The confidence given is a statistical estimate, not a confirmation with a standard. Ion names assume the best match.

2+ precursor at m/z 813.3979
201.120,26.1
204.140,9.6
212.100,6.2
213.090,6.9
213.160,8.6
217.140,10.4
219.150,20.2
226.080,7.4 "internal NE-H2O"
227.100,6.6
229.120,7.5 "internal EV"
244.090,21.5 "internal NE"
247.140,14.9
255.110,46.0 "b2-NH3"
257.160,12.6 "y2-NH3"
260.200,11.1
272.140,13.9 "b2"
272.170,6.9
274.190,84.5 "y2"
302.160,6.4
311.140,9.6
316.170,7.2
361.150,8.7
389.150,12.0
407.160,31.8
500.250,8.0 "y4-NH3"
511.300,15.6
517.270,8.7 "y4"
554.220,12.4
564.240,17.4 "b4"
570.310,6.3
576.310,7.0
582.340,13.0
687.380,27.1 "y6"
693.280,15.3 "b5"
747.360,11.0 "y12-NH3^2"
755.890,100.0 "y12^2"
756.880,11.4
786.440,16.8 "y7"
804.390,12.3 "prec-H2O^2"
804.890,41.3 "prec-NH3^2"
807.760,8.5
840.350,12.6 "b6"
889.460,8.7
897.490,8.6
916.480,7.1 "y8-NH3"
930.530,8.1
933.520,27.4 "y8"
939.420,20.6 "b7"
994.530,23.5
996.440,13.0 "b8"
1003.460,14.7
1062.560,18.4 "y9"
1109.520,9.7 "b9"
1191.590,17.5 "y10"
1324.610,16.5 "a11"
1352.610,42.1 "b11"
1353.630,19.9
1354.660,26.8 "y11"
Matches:
* DRYEEFVGLNEVR (99%)
Chemical formula: C71H108N20O24
Theoretical neutral mass: 1624.7845 Da
Mass error: -2.0 ppm
Explained intensity: 65%
Cleavages seen: 10 of 12
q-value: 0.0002
From protein: Mitochondrial potassium channel (Ccdc51, Q5PPN7)
Location: 84-96

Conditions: The sample was sourced from Rattus norvegicus. Protein cleavage by trypsin. Recorded on Q Exactive HF-X.